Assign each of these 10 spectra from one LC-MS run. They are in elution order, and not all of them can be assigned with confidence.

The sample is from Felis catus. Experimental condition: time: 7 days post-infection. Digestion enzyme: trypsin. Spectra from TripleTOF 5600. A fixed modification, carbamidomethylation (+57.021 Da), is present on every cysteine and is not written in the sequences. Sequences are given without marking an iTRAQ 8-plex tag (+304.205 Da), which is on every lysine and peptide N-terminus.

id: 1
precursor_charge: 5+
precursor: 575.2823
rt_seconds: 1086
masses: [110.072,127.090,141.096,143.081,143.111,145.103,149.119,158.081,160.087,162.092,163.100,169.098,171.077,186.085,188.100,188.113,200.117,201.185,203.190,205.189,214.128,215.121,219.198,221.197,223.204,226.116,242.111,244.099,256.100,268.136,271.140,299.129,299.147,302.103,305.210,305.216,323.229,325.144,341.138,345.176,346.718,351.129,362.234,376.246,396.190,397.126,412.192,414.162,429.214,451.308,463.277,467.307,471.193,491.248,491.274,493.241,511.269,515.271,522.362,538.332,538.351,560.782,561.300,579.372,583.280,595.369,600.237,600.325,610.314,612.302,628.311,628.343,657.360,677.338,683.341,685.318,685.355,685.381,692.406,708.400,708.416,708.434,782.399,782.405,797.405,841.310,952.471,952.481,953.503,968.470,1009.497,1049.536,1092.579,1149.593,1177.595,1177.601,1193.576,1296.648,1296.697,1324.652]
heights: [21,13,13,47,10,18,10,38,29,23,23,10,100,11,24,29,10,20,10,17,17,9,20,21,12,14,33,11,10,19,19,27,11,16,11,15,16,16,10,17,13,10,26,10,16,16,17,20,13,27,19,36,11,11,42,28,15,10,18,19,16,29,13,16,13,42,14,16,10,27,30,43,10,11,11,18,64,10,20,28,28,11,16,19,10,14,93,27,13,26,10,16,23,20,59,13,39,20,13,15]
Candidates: no peptide assigned

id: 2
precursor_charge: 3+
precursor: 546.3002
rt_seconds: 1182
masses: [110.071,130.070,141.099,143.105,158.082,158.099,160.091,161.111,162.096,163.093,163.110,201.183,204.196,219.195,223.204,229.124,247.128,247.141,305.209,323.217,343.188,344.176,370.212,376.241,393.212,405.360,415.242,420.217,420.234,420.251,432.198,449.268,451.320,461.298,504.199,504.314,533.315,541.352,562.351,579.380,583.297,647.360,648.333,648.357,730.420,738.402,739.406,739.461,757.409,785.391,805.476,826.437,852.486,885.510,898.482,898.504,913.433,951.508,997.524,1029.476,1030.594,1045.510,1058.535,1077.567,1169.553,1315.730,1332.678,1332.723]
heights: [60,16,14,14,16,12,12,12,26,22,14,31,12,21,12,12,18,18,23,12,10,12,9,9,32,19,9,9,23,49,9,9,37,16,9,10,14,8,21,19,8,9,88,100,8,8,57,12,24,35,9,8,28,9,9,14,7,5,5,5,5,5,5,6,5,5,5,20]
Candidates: unassigned

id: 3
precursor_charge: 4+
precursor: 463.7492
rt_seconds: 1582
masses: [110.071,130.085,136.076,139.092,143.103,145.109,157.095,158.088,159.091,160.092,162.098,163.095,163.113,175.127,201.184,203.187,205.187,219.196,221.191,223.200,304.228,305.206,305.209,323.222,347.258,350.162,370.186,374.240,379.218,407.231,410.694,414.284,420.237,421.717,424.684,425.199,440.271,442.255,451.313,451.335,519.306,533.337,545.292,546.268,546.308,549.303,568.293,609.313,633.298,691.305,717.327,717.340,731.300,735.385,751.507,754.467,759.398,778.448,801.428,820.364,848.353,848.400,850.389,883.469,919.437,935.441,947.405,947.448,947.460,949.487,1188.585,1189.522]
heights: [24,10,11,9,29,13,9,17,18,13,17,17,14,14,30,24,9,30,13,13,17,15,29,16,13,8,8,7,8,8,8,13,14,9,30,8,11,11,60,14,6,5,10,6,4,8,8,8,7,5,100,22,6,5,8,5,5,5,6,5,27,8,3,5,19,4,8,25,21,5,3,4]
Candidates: no reliable match

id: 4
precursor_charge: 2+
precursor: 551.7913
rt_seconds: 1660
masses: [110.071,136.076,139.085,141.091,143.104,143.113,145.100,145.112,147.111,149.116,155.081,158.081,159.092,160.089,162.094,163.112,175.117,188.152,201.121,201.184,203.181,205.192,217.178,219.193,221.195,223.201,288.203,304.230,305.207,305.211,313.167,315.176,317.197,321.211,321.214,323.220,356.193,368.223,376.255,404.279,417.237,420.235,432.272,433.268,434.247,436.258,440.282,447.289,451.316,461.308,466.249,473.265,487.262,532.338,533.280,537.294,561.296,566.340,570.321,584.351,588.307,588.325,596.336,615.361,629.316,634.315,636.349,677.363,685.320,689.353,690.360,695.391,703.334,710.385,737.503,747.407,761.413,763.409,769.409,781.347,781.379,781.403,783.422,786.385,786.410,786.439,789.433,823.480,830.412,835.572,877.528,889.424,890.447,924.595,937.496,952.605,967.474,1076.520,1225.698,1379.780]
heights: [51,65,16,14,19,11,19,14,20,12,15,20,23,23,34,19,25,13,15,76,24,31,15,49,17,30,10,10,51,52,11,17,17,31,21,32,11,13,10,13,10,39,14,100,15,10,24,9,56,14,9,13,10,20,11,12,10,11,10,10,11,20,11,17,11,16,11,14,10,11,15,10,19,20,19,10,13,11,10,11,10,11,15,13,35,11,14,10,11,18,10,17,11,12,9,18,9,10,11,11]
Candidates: no peptide assigned

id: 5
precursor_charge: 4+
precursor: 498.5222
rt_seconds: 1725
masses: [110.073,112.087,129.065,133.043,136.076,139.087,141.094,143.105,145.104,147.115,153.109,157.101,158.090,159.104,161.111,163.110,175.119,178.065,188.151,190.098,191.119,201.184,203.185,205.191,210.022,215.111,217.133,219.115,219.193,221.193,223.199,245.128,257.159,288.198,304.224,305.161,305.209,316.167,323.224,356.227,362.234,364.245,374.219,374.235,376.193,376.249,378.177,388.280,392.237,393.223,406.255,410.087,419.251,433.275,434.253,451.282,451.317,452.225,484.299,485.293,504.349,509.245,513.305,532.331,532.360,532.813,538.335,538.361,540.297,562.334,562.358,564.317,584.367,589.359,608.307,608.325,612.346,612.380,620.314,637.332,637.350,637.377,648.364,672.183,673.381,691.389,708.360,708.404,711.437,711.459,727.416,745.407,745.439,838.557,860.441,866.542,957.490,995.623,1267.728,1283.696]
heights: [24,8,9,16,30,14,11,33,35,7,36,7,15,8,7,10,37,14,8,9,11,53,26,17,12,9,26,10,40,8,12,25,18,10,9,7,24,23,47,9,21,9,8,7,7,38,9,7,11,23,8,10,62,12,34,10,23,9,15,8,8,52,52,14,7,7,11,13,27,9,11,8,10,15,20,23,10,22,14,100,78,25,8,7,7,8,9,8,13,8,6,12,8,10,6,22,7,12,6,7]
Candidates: no peptide assigned

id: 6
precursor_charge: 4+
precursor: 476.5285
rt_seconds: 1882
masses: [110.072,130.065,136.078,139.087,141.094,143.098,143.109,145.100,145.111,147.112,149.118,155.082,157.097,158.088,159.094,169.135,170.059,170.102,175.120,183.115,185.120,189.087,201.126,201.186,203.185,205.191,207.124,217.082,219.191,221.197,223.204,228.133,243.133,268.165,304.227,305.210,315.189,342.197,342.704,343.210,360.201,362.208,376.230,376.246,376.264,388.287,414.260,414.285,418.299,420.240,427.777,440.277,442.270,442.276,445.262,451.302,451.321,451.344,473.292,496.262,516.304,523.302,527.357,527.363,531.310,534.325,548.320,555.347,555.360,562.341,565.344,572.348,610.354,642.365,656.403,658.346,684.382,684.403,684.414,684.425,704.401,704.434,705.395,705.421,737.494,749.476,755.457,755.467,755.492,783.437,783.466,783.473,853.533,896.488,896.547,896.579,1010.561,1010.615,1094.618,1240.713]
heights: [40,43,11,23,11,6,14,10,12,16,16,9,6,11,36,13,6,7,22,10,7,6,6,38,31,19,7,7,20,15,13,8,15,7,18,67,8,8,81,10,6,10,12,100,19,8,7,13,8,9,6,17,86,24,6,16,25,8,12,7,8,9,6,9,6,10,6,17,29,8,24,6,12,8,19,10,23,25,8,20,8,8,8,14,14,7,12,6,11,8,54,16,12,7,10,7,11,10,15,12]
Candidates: no peptide assigned

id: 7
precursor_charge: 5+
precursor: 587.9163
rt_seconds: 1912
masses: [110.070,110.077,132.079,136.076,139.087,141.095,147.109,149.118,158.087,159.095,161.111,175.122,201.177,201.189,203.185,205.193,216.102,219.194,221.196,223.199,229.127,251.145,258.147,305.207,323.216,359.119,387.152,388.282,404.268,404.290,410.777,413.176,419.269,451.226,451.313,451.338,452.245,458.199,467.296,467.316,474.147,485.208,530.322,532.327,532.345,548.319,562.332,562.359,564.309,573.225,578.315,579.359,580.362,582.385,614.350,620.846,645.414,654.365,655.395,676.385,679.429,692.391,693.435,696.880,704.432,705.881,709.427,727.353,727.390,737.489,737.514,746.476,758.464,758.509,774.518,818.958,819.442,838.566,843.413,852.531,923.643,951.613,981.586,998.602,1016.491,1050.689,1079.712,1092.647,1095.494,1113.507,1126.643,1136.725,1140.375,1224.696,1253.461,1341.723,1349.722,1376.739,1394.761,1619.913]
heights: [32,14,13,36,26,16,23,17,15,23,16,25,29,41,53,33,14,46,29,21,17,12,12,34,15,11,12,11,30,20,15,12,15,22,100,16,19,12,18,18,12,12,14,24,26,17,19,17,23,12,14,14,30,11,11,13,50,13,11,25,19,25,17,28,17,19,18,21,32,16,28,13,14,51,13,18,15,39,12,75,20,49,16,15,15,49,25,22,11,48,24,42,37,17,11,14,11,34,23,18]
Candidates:
* KDVVIQDDDVECTMVEK (85%)
Matched intensity: 18%
Bond coverage: 9 of 16
Fragment assignments: {"451.313": "y1", "467.296": "b3-H2O²⁺", "562.359": "y2-H2O", "580.362": "y2", "582.385": "b5²⁺", "679.429": "y3", "737.514": "b1", "818.958": "b9²⁺", "852.531": "b2", "951.613": "b3", "1050.689": "b4"}

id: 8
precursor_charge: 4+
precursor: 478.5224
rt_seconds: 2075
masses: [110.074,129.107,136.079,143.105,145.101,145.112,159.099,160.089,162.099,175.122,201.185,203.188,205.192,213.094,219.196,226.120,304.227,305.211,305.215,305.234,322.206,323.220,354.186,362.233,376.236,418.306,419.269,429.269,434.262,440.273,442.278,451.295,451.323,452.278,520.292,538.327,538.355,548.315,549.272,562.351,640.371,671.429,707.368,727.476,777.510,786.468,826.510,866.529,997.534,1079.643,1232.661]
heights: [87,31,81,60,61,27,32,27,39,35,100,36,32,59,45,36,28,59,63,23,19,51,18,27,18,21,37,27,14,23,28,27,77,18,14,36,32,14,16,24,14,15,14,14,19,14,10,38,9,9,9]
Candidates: none found

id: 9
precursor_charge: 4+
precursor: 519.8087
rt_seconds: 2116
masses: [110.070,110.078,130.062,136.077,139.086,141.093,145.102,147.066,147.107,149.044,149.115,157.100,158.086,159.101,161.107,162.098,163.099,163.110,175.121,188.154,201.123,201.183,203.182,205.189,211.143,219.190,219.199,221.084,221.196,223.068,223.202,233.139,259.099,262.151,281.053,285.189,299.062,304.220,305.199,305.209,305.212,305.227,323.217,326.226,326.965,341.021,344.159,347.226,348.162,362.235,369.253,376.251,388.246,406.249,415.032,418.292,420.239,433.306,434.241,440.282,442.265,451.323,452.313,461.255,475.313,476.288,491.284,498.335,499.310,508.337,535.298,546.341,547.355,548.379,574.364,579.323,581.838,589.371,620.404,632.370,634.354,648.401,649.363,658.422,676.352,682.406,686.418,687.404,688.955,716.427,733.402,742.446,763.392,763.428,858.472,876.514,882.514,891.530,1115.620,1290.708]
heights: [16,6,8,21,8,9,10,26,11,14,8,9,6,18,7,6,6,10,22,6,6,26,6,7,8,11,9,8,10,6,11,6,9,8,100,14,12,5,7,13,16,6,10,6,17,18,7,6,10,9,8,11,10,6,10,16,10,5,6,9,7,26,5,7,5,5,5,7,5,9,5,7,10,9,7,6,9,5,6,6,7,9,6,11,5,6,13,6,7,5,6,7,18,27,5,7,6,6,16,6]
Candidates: not identified

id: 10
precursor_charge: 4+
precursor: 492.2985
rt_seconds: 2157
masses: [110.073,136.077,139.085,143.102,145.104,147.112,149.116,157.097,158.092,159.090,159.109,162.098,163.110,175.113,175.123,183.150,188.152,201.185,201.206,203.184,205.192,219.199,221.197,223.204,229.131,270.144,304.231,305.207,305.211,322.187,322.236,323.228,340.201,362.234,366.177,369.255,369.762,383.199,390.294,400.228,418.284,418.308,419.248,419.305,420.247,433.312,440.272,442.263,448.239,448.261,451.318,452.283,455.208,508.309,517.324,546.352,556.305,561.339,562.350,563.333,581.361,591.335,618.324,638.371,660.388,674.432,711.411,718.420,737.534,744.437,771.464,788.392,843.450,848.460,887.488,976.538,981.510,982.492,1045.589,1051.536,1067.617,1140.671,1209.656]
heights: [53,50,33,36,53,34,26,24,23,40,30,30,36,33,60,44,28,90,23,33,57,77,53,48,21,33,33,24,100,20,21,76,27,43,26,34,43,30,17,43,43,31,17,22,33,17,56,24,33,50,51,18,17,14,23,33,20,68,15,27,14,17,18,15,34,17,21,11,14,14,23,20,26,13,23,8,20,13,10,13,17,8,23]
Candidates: none found